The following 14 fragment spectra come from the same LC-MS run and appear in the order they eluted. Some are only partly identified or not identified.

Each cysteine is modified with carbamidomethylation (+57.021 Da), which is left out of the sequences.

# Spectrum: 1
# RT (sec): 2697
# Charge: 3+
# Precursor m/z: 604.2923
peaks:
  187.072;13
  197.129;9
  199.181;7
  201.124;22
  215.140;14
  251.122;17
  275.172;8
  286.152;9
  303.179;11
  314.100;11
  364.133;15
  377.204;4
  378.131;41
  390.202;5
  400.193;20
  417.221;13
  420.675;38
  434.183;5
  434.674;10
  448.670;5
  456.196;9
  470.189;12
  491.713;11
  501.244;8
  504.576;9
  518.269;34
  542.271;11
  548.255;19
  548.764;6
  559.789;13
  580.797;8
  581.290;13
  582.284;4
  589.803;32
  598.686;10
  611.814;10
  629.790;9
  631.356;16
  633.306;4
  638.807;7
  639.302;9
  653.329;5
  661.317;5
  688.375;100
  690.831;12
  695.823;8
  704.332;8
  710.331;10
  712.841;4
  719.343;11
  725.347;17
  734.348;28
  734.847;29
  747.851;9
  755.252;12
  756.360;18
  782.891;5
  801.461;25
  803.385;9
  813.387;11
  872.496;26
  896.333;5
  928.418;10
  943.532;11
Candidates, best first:
  ADISSDQIAAIGITNQR and a calcium ion in place of two protons (+37.947 Da), position not fixed by the fragments | 90%
Peak identities:
187.072,b2
251.122,y4-NH3(2+)
286.152,y2-NH3
303.179,y2
400.193,y3-NH3
417.221,y3
501.244,y4-NH3
504.576,y14(3+)
518.269,y4
542.271,y15(3+)
631.356,y5
688.375,y6
704.332,y13-NH3(2+)
712.841,y13(2+)
747.851,y14-NH3(2+)
755.252,b7
756.360,y14(2+)
801.461,y7
872.496,y8
943.532,y9

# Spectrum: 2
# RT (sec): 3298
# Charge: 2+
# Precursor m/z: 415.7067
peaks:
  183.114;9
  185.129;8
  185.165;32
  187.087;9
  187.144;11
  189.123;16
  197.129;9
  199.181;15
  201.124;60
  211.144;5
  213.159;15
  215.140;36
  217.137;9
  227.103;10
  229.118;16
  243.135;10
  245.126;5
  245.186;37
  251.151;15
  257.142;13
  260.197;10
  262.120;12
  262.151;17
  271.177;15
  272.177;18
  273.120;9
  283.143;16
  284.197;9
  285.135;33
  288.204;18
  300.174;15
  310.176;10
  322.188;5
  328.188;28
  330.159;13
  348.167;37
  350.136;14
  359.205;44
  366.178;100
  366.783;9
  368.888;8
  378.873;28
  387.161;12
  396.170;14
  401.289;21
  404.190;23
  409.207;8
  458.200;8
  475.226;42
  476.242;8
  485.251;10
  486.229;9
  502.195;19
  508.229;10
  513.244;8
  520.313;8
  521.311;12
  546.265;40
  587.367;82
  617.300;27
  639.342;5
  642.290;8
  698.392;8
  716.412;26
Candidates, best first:
  DIHFEGL | 80%
  another sequence or form | 20%
Peak identities:
189.123,y2
201.124,a2
229.118,b2
348.167,b3-H2O
366.178,b3
485.251,a4
513.244,b4
642.290,b5

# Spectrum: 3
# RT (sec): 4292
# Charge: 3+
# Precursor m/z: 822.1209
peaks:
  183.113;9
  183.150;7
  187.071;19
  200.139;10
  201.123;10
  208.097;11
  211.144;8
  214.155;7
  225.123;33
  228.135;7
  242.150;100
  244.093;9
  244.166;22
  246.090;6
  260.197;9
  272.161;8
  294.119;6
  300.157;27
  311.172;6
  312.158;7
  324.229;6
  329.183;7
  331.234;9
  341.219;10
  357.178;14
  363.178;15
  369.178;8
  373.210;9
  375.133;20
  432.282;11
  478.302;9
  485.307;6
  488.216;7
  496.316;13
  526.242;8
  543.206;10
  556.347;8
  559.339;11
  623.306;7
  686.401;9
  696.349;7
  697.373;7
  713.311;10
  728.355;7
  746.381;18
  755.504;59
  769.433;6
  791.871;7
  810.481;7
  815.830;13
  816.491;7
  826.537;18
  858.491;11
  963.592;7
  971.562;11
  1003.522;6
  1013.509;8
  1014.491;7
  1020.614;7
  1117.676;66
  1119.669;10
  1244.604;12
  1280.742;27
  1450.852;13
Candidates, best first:
  IQVTGSEGELGIYPGHAPLLTAIK | 99%
Peak identities:
183.113,internal VT-H2O
183.150,internal PL-CO
187.071,internal EG
200.139,internal QV-CO
201.123,internal VT
211.144,internal PL
214.155,a2
225.123,b2-NH3
228.135,internal QV
242.150,b2
260.197,y2
300.157,internal GEL
311.172,internal QVT-H2O
324.229,internal PLL
329.183,internal QVT
331.234,y3
341.219,b3
357.178,internal GELG
363.178,internal PGHA
432.282,y4
496.316,internal PLLTA
559.339,y11(2+)
755.504,y7
826.537,y8
963.592,y9
1003.522,y20-NH3(2+)
1020.614,y10
1117.676,y11
1280.742,y12
1450.852,y14

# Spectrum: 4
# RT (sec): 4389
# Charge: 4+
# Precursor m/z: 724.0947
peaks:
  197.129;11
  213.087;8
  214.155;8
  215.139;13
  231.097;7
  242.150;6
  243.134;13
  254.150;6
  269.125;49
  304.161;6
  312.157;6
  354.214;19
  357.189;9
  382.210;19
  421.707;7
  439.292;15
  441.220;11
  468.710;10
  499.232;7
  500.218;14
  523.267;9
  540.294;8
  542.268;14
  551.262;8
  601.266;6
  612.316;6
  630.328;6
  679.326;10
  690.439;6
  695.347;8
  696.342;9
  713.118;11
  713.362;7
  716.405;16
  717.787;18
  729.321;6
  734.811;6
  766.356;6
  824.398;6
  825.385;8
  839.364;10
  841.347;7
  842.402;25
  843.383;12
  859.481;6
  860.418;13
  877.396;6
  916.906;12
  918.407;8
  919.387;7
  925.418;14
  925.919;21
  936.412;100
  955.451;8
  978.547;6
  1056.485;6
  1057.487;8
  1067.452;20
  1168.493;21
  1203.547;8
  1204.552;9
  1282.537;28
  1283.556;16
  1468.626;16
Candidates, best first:
  QLSMGLTELAPGNLWNTMPCHTHER | 99%
Peak identities:
197.129,internal LT-H2O
213.087,internal TE-H2O
214.155,a2
215.139,internal LT
231.097,internal TE
242.150,b2
243.134,internal EL
269.125,internal PGN
304.161,y2
312.157,b3-NH3
382.210,internal PGNL
441.220,y3
468.710,y7(2+)
499.232,b5-H2O
500.218,b5-NH3
542.268,y4
612.316,b6-H2O
630.328,b6
679.326,y5
713.362,b7-H2O
734.811,y11(2+)
839.364,y6
842.402,b8-H2O
843.383,b8-NH3
860.418,b8
916.906,y15-NH3(2+)
918.407,y7-H2O
919.387,y7-NH3
925.418,y15(2+)
925.919,y15(2+) 13C
936.412,y7
1067.452,y8
1168.493,y9
1282.537,y10
1468.626,y11

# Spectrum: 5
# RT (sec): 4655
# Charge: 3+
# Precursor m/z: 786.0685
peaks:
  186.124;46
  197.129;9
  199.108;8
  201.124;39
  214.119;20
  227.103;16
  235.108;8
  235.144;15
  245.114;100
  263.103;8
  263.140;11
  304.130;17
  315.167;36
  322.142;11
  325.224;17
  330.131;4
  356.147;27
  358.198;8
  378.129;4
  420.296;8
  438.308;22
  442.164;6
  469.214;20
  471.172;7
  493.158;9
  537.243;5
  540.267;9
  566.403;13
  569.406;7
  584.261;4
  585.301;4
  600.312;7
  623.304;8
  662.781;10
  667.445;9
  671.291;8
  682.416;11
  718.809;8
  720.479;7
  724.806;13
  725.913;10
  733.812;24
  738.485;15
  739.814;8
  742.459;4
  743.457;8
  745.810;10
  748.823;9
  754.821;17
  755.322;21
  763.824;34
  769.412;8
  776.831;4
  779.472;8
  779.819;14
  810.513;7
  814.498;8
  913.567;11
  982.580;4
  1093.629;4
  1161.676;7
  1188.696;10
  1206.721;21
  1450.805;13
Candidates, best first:
  SINVDDFDPEELATKPVKLPE | 90%
Peak identities:
201.124,b2
227.103,y2-H2O
245.114,y2
315.167,b3
325.224,internal KPV
330.131,internal VDD
356.147,internal PEE
358.198,y3
378.129,internal DDF
438.308,internal PVKL
471.172,internal DPEE
493.158,internal DDFD
540.267,internal PEELA
682.416,y6
725.913,y13(2+)
810.513,y7
1206.721,y11-H2O
1450.805,y13

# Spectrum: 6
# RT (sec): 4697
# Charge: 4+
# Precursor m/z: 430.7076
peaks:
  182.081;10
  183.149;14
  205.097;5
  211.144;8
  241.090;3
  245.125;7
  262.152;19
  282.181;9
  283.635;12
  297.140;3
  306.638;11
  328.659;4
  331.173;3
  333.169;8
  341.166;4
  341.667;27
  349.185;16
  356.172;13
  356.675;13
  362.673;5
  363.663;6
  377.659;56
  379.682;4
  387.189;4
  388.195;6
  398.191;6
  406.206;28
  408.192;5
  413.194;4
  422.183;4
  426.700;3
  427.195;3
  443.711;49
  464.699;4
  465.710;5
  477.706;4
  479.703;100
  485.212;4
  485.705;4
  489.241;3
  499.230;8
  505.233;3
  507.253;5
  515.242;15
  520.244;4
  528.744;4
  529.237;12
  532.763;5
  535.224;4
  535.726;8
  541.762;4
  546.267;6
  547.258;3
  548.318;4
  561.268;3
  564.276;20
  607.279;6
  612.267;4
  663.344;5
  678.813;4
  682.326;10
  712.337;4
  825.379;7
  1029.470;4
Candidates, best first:
  GFPLAYVGDVVGTGSSR + a calcium ion in place of two protons (+37.947 Da) (site open) | 40%
  another sequence or form | 60%
Peak identities:
205.097,b2
245.125,y2-NH3
262.152,y2
331.173,y3-H2O
349.185,y3
379.682,y15(4+)
388.195,y4-H2O
406.206,y4
477.706,y10-H2O(2+)
489.241,y5-H2O
507.253,y5
546.267,y6-H2O
564.276,y6
663.344,y7

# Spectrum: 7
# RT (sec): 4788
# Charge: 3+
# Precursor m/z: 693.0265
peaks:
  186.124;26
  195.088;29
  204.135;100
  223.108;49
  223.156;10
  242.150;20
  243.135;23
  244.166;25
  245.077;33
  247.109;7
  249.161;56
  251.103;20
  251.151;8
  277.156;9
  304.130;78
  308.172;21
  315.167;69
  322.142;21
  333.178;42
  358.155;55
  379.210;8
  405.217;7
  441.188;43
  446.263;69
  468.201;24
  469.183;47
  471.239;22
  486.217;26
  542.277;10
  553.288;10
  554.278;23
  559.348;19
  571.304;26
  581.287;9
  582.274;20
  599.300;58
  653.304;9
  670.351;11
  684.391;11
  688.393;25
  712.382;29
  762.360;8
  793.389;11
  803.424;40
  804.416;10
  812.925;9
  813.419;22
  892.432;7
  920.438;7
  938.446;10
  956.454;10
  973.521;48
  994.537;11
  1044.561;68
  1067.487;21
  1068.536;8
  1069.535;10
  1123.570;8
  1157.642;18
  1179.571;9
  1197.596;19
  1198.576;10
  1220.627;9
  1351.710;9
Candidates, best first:
  ASYLQYGHIAGIDEILEGK | 99%
Peak identities:
186.124,y2-H2O
195.088,internal GH
204.135,y2
223.108,internal SY-CO
223.156,internal HI-CO
242.150,internal LQ
243.135,internal EI
245.077,internal DE
249.161,internal YL-CO
251.103,internal SY
251.151,internal HI
277.156,internal YL
304.130,b3-H2O
308.172,internal GHI
315.167,y3-H2O
322.142,b3
333.178,y3
358.155,internal YGH
379.210,internal GHIA
405.217,internal YLQ
446.263,y4
471.239,internal YGHI
559.348,y5
581.287,b11(2+)
688.393,y6
803.424,y7
812.925,y15-H2O(2+)
813.419,y15-NH3(2+)
892.432,a8
920.438,b8
973.521,y9
1044.561,y10
1157.642,y11
1351.710,y13

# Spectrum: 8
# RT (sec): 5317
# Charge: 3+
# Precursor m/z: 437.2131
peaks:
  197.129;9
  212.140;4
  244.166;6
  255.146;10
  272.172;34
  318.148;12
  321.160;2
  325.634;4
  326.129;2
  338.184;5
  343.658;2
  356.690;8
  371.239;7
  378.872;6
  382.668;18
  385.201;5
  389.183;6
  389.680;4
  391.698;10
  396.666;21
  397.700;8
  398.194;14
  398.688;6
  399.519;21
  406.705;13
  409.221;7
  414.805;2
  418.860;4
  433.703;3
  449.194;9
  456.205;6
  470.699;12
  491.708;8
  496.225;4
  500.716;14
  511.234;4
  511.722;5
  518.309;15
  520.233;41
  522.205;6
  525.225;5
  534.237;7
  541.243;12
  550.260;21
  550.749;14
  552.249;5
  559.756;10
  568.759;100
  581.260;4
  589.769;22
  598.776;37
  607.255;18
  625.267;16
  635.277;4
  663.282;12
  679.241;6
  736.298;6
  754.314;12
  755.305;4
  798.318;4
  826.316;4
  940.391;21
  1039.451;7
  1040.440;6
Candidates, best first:
  IPVWEEFVPR with a calcium ion in place of two protons (+37.947 Da); the site is not settled | 90%
Peak identities:
255.146,y2-NH3
272.172,y2
371.239,y3
399.519,y9(3+)
491.708,y7-H2O(2+)
500.716,y7(2+)
518.309,y4
541.243,y8-H2O(2+)
589.769,y9-H2O(2+)
598.776,y9(2+)
663.282,b5
679.241,internal PVWE[+37.9469]E
826.316,internal PVWE[+37.9469]EF

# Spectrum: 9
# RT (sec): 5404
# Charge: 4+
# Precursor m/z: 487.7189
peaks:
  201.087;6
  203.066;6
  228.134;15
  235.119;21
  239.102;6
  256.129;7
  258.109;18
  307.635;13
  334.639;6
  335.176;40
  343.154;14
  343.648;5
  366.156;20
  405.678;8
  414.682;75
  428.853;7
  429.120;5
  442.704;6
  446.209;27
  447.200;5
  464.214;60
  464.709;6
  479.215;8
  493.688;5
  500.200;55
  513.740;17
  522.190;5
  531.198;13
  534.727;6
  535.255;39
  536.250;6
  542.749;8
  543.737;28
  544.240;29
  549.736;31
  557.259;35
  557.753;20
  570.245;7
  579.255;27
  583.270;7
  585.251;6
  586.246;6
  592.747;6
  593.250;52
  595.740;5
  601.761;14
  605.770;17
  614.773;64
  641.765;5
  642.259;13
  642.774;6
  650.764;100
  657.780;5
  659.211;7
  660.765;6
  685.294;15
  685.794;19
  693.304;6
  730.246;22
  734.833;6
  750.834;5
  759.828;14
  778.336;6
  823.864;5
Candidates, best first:
  DSVGAVVMGPYADLAEGMK, carrying a calcium ion in place of two protons (+37.947 Da) at an undetermined site | 40%
  another sequence or form | 60%
Peak identities:
203.066,b2
335.176,y3
446.209,y4-H2O
464.214,y4
535.255,y5
586.246,y11-H2O(2+)
660.765,y12(2+)
750.834,y14-H2O(2+)
759.828,y14(2+)
823.864,y16(2+)

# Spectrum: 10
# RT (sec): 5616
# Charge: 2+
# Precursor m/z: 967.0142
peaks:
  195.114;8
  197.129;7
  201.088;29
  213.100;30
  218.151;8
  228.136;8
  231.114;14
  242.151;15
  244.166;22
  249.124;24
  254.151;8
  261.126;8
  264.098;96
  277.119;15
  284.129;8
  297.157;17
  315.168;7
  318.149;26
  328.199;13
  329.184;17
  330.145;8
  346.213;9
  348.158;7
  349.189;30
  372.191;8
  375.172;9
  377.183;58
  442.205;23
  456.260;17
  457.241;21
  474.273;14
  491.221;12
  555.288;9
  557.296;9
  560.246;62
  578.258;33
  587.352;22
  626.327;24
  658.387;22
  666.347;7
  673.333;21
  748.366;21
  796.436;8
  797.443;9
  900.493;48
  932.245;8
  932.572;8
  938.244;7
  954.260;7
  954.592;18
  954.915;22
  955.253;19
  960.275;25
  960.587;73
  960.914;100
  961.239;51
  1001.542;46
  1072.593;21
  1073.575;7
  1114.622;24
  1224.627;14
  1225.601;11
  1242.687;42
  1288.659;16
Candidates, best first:
  [+43.0058]-GYINSLGALTGGQALQQAK | 90%
Peak identities:
218.151,y2
228.136,internal IN
242.151,internal LQ
264.098,b2
297.157,internal INS-H2O
315.168,internal INS
328.199,y3-H2O
329.184,y3-NH3
346.213,y3
349.189,a3
372.191,internal NSLG
377.183,b3
456.260,y4-H2O
457.241,y4-NH3
474.273,y4
491.221,b4
560.246,b5-H2O
578.258,b5
587.352,y5
658.387,y6
673.333,b6-H2O
748.366,b7
900.493,y9
1001.542,y10
1114.622,y11
1242.687,y13

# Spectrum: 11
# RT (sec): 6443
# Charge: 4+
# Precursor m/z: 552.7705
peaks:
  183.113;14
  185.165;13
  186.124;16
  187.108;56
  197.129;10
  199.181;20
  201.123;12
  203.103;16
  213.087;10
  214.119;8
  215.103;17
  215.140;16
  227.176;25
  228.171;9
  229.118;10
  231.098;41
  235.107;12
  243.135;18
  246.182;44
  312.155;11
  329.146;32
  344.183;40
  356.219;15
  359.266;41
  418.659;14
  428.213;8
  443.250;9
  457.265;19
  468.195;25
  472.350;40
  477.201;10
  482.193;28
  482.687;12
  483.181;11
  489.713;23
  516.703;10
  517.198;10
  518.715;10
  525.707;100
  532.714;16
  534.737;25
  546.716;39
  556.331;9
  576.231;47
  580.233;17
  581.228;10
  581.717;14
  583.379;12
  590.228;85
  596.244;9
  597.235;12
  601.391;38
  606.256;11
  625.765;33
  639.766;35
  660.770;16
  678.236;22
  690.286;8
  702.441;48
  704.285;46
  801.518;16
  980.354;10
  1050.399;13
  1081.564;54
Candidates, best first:
  DVNVPDIGSDEVEVTEILVK + a calcium ion in place of two protons (+37.947 Da) (site open) | 90%
Peak identities:
187.108,a2
215.103,b2
228.171,y2-H2O
246.182,y2
329.146,b3
344.183,internal TEI
356.219,internal EIL
359.266,y3
428.213,b4
443.250,internal VTEI
457.265,y8-NH3(2+)
472.350,y4
583.379,y5-H2O
601.391,y5
678.236,b6
702.441,y6
801.518,y7
1050.399,b10

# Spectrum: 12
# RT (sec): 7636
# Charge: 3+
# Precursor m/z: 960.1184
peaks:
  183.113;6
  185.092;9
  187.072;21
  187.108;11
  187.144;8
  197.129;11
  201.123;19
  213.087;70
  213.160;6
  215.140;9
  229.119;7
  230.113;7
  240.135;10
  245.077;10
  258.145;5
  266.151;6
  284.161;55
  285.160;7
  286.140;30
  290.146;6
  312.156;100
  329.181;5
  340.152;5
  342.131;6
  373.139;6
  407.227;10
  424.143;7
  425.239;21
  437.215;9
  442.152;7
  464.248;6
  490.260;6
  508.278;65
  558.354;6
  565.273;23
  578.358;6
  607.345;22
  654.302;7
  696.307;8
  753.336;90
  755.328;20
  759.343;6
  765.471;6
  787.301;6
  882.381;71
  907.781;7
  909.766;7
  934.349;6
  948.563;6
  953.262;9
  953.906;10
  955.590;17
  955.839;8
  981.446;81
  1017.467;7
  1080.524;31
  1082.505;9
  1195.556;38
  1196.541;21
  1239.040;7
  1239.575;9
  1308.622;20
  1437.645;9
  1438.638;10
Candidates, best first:
  [+26.0157]-EGVITVEDGTGLEDELDVVEGMQFDR | 90%
Peak identities:
183.113,internal TV-H2O
185.092,a2
187.072,internal EG
187.144,internal IT-CO
197.129,internal IT-H2O
201.123,internal TV
213.087,b2
213.160,internal VI
215.140,internal IT
229.119,internal VE
245.077,internal ED
284.161,a3
286.140,internal VEG
290.146,y2
312.156,b3
329.181,internal GTGL
340.152,y5-NH3(2+)
407.227,b4-H2O
425.239,b4
437.215,y3
508.278,b5-H2O
565.273,y4
607.345,b6-H2O
696.307,y5
753.336,y6
882.381,y7
981.446,y8
1080.524,y9
1195.556,y10
1308.622,y11

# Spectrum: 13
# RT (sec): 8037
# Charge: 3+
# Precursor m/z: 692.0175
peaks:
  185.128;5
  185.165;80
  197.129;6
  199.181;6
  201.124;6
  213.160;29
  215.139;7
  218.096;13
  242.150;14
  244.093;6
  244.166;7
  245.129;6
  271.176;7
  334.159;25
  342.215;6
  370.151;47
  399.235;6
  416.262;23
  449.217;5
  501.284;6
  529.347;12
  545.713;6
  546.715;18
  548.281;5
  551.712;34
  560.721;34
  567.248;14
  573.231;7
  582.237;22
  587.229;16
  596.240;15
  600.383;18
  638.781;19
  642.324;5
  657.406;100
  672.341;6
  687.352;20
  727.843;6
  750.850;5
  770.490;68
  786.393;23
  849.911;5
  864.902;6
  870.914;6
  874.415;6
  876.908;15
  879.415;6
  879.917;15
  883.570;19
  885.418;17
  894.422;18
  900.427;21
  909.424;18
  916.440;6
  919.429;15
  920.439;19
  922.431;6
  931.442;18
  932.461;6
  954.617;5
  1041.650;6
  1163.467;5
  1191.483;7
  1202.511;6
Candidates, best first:
  VIAGTGSDMYSAIIGAIGALR and a calcium ion in place of two protons (+37.947 Da), position not fixed by the fragments | 40%
  another sequence or form | 60%
Peak identities:
185.128,internal IA
185.165,a2
213.160,b2
242.150,internal IAG
271.176,y2-NH3
342.215,y3-NH3
399.235,y4-NH3
416.262,y4
529.347,y5
600.383,y6
657.406,y7
770.490,y8
883.570,y9
922.431,y19-H2O(2+)
931.442,y19(2+)
954.617,y10
1041.650,y11
1163.467,a12
1191.483,b12

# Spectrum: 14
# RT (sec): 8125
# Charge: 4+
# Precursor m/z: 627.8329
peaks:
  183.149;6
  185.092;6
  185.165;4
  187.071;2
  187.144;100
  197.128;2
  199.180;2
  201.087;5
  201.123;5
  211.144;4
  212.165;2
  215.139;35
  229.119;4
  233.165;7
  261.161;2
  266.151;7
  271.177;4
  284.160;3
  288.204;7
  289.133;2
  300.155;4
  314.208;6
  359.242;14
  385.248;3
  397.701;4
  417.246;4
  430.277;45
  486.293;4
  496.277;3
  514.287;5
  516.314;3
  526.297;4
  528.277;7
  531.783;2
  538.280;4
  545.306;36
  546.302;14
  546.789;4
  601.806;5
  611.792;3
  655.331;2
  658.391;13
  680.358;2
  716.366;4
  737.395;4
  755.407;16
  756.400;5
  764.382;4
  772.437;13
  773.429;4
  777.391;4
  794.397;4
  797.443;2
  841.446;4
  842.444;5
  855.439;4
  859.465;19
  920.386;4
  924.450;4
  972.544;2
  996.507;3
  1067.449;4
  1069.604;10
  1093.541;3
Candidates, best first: no peptide assigned

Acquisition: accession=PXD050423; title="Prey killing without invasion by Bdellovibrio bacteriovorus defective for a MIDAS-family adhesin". The sample: organism: Escherichia coli prey with Bdellovibrio bacteriovorus predator; strain: B. bacteriovorus HD100 Δbd0875 on E. coli S17-1; material: empty bdelloplasts enriched by Percoll gradient; genotype: predator deletion of bd0875 (MIDAS adhesin). Protease for the digest: trypsin. Instrument: Q Exactive (fragmentation by HCD).